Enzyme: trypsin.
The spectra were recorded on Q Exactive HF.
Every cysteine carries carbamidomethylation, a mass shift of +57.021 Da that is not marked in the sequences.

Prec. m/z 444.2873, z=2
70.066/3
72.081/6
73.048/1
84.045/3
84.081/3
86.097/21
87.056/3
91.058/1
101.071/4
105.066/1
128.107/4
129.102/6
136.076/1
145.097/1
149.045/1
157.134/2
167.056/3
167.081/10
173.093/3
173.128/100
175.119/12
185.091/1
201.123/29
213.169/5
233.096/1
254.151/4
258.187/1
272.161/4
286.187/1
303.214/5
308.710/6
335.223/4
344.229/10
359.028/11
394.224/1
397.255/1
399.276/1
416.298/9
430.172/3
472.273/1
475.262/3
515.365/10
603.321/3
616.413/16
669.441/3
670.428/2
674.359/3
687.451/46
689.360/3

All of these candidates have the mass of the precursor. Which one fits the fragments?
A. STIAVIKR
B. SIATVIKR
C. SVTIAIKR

The peptide is SIATVIKR (B).

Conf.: 0.99
Matched peaks: 173.128: a2, 687.451: y6, 201.123: b2, 86.097: Imm-L/I, 616.413: y5, 175.119: y1, 515.365: y4, 344.229: y6++, 416.298: y3, 72.081: Imm-V, 308.710: y5++, 303.214: y2, 272.161: b3, 254.151: b3-H2O, 335.223: y6-H2O++, 669.441: y6-H2O, 84.081: Imm-K-NH3, 173.093: internal-AT, 670.428: y6-NH3, 258.187: y4++, 286.187: y2-NH3, 145.097: internal-AT-CO, 472.273: b5, 399.276: y3-NH3